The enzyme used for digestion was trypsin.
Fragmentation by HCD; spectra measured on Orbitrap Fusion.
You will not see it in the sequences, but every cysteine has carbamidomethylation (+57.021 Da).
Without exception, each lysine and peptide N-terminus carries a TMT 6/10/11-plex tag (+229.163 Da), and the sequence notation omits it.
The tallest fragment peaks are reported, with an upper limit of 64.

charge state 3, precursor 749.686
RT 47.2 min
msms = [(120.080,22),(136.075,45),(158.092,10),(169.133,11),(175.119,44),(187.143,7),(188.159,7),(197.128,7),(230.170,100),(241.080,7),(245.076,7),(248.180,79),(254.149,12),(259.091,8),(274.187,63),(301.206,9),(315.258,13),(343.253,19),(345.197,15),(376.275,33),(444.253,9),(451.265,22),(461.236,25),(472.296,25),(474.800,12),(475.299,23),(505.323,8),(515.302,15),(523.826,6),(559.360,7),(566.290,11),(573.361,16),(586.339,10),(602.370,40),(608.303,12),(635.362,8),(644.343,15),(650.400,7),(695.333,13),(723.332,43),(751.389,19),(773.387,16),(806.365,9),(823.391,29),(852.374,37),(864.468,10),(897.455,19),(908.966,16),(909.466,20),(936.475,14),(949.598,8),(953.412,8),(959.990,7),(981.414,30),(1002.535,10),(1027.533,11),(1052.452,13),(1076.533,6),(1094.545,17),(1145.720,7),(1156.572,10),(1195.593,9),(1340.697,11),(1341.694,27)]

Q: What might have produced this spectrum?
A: ACFDEEATGTIQEDYLR
Conf.: 99%
Other contenders: none in contention

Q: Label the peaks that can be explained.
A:
230.170  tag ion
136.075  imm(Y)
175.119  y1
723.332  b4
852.374  b5
981.414  b6
823.391  y6
461.236  b2
120.080  imm(F)
451.265  y3
1094.545  y9
936.475  y7
695.333  y5
1052.452  b7
608.303  b3
566.290  y4
158.092  y1-NH3
301.206  b1
1195.593  y10
806.365  y6-NH3
1076.533  y9-H2O

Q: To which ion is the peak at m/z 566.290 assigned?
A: The identity of the m/z 566.290 peak is y4: the last 4 residues (DYLR), charge 1+.